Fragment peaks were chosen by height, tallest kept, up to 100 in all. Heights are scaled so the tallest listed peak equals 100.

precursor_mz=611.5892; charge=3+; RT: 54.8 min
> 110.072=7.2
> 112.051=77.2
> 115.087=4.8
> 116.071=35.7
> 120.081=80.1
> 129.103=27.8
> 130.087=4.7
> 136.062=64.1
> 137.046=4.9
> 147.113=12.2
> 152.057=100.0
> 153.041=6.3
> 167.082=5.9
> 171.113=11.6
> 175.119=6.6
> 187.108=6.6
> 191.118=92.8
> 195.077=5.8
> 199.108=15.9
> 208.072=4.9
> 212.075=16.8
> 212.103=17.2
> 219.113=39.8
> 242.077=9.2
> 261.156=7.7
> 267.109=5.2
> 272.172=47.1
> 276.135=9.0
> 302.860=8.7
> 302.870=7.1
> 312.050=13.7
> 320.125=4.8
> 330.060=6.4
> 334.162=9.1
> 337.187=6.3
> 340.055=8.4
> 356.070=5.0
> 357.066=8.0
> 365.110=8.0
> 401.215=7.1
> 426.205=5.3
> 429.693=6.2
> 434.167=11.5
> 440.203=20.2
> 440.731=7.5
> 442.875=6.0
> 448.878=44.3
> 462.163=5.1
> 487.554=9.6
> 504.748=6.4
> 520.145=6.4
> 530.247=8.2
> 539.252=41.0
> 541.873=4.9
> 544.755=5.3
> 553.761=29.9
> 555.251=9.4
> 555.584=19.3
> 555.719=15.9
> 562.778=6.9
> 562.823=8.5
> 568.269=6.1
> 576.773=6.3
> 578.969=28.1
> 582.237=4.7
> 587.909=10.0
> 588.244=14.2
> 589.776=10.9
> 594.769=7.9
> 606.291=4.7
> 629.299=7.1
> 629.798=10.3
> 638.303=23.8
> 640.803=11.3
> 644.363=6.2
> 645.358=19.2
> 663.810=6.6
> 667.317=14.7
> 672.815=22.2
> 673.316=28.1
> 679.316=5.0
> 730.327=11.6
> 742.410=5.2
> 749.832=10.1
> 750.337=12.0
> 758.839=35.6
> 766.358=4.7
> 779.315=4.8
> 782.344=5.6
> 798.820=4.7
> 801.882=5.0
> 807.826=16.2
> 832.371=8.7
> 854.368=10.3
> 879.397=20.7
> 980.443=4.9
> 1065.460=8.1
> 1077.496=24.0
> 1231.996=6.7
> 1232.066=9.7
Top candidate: AFGDS(+79.97)PTPTPDHEEPR, 0.98
Modifications: phosphorylation on S5
Molecular formula: C75H110N21O31P
Calculated mass: 1831.7414 Da
Error: +2.4 ppm
Bond coverage: 13 of 15
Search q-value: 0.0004
From protein: PILR alpha-associated neural protein (PIANP, Q8IYJ0)
Species: Homo sapiens
Fragment ions: 110.07: immonium H | 120.08: immonium F | 175.12: y_1 | 191.12: a_2 | 219.11: b_2 | 272.17: y_2 | 276.14: b_3 | 320.13: internal-FGD | 334.16: y_5²⁺ | 340.06: internal-GDS(+79.97) | 401.22: y_3 | 440.20: y_7²⁺ | 539.25: y_9²⁺ | 587.91: y_15³⁺ | 588.24: y_15³⁺ isotope | 589.78: y_10²⁺ | 629.30: y_11-H2O²⁺ | 629.80: y_11-H2O²⁺ isotope | 638.30: y_11²⁺ | 667.32: y_5 | 672.82: y_12-H3PO4²⁺ | 673.32: y_12-H3PO4²⁺ isotope | 730.33: y_13-H3PO4²⁺ | 758.84: y_14-H3PO4²⁺ | 779.32: y_13²⁺ | 782.34: y_6 | 798.82: y_14-H2O²⁺ | 807.83: y_14²⁺ | 832.37: y_15-H3PO4²⁺ | 879.40: y_7 | 980.44: y_8 | 1077.50: y_9

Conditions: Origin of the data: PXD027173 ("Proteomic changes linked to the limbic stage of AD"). The sample originates from Homo sapiens. The sample: material: brain tissue, entorhinal cortex; clinical group: Alzheimer's disease (Braak stage III-IV); extract: Fe(III)-IMAC phosphopeptide enrichment. Digestion was done with trypsin. MS instrument: Q Exactive HF | fragmentation: HCD.